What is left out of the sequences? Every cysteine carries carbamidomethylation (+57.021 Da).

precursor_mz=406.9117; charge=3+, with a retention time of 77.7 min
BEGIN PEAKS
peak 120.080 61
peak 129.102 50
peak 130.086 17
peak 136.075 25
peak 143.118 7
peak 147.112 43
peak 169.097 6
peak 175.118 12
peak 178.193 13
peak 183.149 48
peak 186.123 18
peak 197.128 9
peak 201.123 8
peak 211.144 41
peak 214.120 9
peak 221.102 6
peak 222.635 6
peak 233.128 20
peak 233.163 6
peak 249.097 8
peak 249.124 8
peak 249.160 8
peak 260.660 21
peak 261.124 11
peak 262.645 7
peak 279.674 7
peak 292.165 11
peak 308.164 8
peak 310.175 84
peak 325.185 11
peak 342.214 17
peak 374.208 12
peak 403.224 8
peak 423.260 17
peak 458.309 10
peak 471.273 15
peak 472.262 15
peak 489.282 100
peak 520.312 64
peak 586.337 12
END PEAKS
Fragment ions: 120.080 [immonium F]; 129.102 [y(1)-H2O]; 130.086 [y(1)-NH3]; 136.075 [immonium Y]; 147.112 [y(1)]; 183.149 [PL-CO internal]; 186.123 [a(2)]; 211.144 [PL internal]; 214.120 [b(2)]; 260.660 [y(4)^2+]; 292.165 [y(2)-H2O]; 310.175 [y(2)]; 325.185 [b(3)-NH3]; 342.214 [b(3)]; 374.208 [PIY internal]; 423.260 [y(3)]; 471.273 [b(4)-H2O]; 489.282 [b(4)]; 520.312 [y(4)]; 586.337 [b(5)]
ID: NVKFPLPIYK - 0.99
From protein: Solute carrier family 23 member 2 (SLC23A2, Q9UGH3)
Residues: 289-298
Species: Homo sapiens
Precursor neutral mass: 1217.713 Da

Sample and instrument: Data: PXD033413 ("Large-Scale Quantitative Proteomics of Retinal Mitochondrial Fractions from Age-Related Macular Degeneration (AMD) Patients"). organism=Homo sapiens. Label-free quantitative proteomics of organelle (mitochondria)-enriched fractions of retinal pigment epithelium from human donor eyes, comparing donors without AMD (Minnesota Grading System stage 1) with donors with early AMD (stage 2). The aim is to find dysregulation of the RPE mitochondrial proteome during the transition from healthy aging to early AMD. The digestion used trypsin. Spectrometer: Orbitrap Fusion Lumos.